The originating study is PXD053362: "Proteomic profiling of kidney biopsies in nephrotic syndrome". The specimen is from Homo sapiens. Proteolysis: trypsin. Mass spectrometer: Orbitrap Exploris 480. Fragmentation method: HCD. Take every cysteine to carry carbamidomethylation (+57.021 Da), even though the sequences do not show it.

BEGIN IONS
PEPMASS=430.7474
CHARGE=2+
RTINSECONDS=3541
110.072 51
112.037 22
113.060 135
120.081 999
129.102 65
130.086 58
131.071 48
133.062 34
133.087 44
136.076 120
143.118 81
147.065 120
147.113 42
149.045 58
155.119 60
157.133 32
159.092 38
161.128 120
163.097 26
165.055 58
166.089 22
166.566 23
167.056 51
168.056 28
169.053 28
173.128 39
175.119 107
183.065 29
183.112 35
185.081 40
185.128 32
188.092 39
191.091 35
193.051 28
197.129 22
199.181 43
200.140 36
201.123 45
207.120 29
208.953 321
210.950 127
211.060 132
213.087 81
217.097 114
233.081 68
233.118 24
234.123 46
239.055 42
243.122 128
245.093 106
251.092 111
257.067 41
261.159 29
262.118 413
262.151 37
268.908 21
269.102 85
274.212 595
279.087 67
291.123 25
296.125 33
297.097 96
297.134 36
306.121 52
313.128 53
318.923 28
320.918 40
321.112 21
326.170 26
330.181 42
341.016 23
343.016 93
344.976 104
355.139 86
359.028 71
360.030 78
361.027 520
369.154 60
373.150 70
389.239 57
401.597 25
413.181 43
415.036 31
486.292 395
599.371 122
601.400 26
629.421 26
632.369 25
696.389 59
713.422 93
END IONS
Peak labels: none
Sequences that fit: unknown